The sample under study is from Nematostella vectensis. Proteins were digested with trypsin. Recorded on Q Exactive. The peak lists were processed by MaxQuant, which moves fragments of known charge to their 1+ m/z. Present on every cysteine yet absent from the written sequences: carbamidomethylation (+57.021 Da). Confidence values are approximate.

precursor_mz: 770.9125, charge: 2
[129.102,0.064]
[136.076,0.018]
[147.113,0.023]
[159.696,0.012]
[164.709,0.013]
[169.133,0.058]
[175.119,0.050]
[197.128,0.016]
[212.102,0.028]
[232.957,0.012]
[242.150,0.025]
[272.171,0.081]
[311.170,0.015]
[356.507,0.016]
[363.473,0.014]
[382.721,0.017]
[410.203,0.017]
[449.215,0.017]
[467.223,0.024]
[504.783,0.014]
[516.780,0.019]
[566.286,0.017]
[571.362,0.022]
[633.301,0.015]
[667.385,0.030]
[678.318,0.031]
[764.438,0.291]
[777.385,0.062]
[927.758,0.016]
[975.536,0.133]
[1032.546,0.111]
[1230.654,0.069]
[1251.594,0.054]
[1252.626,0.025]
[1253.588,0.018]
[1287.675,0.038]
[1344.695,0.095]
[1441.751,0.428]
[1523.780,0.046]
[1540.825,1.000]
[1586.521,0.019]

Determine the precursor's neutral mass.
Applying (m/z − 1.00728) × 2 yields 1539.810 Da.

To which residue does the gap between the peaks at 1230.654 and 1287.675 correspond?
It works out to 57.021, which fits glycine (G) (residue mass 57.021).

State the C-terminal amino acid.
R, that is, arginine.

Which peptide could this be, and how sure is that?
VPGGPTGPNPPGQIPR
Confidence: 99%

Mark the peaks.
169.133 (a2) | 175.119 (y1) | 197.128 (b2) | 212.102 (internal PN) | 242.150 (internal QI) | 272.171 (y2) | 311.170 (b4) | 410.203 (internal PGGPT) | 467.223 (internal PTGPN) | 516.780 (y10++) | 566.286 (b7) | 667.385 (y6) | 764.438 (y7) | 777.385 (b9) | 975.536 (y9) | 1032.546 (y10) | 1230.654 (y12) | 1252.626 (b14-NH3) | 1287.675 (y13) | 1344.695 (y14) | 1441.751 (y15) | 1540.825 (parent)